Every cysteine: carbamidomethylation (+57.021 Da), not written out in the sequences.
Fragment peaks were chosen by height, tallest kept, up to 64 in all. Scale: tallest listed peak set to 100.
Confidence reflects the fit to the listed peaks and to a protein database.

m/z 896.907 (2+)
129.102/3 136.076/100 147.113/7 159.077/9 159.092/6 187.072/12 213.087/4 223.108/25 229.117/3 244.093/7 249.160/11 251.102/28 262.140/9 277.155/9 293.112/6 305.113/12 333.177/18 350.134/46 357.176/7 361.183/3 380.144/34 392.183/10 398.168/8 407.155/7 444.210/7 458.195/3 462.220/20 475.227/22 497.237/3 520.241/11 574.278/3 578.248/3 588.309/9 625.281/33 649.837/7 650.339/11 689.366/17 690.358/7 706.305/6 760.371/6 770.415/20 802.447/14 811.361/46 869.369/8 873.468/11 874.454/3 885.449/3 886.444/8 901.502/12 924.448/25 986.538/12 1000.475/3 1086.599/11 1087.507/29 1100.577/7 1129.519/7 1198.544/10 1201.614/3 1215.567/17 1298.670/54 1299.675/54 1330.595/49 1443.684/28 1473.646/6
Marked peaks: y1 +K at 147.113; y2 +D at 262.140; y3 +A at 333.177; y4 +E at 462.220; y5 +Y at 625.281; y6 +W at 811.361; y7 +L at 924.448; y8 +Y at 1087.507; y9 +Q at 1215.567; y10 +D at 1330.595; y11 +L at 1443.684; b2 +DA at 187.072; b3 +Y at 350.134; b5 +LD at 578.248; b6 +Q at 706.305; b7 +Y at 869.369; y1-H2O at 129.102; y4-H2O at 444.210; y9-NH3 at 1198.544; a2 at 159.077; internal-LD at 229.117; internal-DQ at 244.093; internal-YL-CO at 249.160; internal-YL at 277.155; internal-YE at 293.112; internal-LDQ at 357.176; internal-YLD at 392.183; internal-DQY at 407.155; internal-YLDQ at 520.241; immonium Y at 136.076; immonium W at 159.092
Likeliest peptide: DAYLDQYLWYEADK
Est. probability: 0.99
Lower-ranked matches: none close
PTMs: none
Formula: C84H113N17O27
Bonds covered: 12 of 13
Protein: Pre-mRNA-processing-splicing factor 8 (PRPF8, Q6P2Q9)
Precursor neutral mass: 1791.799 Da
Order not shown by the fragments: D1-A2

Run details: Organism: Homo sapiens. Sample details: run type: fraction series; strain: Hep3B; material: cells; health: hepatocellular carcinoma; method: Q Exactive, data-dependent LC-MS/MS; fraction: fraction 2. The fragments were produced by HCD.